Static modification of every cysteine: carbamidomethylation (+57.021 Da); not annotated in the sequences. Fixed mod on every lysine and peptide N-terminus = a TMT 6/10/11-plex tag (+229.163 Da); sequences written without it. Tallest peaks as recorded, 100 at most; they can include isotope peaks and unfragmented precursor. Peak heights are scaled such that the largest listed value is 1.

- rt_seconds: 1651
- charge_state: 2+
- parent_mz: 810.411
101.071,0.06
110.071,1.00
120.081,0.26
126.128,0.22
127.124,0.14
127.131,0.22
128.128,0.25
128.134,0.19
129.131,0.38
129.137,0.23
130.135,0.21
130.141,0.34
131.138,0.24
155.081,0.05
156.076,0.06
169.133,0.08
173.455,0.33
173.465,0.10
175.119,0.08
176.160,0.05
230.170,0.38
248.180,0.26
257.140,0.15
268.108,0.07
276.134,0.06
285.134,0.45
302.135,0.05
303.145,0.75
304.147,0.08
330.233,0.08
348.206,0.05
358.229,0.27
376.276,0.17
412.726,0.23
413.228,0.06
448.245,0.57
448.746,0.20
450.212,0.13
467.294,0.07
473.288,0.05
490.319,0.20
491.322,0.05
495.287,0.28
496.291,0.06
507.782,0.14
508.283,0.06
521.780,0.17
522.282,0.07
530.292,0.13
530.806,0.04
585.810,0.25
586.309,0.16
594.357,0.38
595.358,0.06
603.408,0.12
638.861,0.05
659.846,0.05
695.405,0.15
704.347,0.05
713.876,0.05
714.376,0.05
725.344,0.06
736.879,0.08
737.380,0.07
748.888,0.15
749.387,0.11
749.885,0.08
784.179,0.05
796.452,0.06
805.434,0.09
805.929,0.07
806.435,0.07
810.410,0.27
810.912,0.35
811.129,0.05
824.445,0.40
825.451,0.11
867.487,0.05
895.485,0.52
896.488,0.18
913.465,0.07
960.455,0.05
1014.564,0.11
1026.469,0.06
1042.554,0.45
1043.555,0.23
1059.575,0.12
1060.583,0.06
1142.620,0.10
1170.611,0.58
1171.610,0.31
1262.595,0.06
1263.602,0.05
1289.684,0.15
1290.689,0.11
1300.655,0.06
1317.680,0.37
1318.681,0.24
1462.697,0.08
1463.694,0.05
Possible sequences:
* QHVTEAFQFHF	0.99
Modified residues: only the fixed ones | Formula: C74[13C]4H107N18[15N]O19 | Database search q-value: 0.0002 | Source protein: D-3-phosphoglycerate dehydrogenase (PHGDH, O43175) | Protein's organism: Homo sapiens
Ions assigned: y(2) 303.145, y(3) 450.212, y(5) 725.344, y(8) 1026.469, y(10) 1262.595, b(1) 358.229, b(2) 495.287, b(3) 594.357, b(4) 695.405, b(5) 824.445, b(5) 2+ 412.726, b(6) 895.485, b(6) 2+ 448.245, b(7) 1042.554, b(7) 2+ 521.780, b(8) 1170.611, b(8) 2+ 585.810, b(9) 1317.680, y(2)-H2O 285.134, b(9)-NH3 1300.655, a(1) 330.233, a(2) 467.294, a(5) 796.452, a(6) 867.487, a(8) 1142.620, a(9) 1289.684, p 2+ 810.410, internal FQ 276.134, internal TEA 302.135, Q immonium 101.071, H immonium 110.071, F immonium 120.081, cleaved tag 230.170, reporter ion 126.128, reporter ion 127.124, reporter ion 127.131, reporter ion 128.128, reporter ion 128.134, reporter ion 129.131, reporter ion 129.137, reporter ion 130.135, reporter ion 130.141, reporter ion 131.138, y(2) isotope 304.147, b(5) 2+ isotope 413.228, b(6) 2+ isotope 448.746, b(2) isotope 496.291, b(7) 2+ isotope 522.282, b(8) 2+ isotope 586.309, b(3) isotope 595.358, p 2+ isotope 810.912, b(5) isotope 825.451, b(6) isotope 896.488, b(7) isotope 1043.555, b(8) isotope 1171.610, y(10) isotope 1263.602, a(9) isotope 1290.689, b(9) isotope 1318.681

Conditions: The sample was taken from Homo sapiens. Conditions of this sample: material: sperm from semen; clinical group: normal. The proteins had been digested by trypsin. Acquisition: HCD on Orbitrap Fusion.